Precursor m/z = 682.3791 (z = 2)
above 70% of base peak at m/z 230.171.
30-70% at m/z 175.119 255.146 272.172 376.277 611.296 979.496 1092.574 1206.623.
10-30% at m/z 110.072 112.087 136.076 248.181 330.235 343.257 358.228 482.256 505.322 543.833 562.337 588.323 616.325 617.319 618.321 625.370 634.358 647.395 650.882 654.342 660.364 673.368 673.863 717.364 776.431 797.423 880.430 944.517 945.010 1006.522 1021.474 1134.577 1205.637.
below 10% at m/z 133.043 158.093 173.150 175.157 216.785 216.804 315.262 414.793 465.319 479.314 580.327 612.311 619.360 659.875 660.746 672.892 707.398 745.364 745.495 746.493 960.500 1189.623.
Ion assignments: 175.119 = y1 +R, 272.172 = y2 +P, 647.395 = y5 +YVL, 776.431 = y6 +E, 1006.522 = y8 +TE, 358.228 = b1 +[+229.1629]-Q, 588.323 = b3 +TE, 717.364 = b4 +E, 880.430 = b5 +Y, 979.496 = b6 +V, 1092.574 = b7 +L, 1189.623 = b8 +P, 158.093 = y1-NH3, 255.146 = y2-NH3, 330.235 = a1, 673.368 = parent-H2O^2, 673.863 = parent-NH3^2, 112.087 = imm. R-NH3, 136.076 = imm. Y, 230.171 = tag ion
Putative IDs:
1. [+229.1629]-QTEEYVLPR, almost certain
Matched intensity: 46%

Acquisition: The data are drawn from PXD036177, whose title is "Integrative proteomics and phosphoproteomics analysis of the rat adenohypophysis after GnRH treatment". Biological source: Rattus norvegicus. Sample details: material: adenohypophysis; multiplexed conditions: negative control and GnRH (gonadorelin) treated. Proteins were subjected to digestion with trypsin. Instrument used: Q Exactive HF. Fragmentation used: HCD.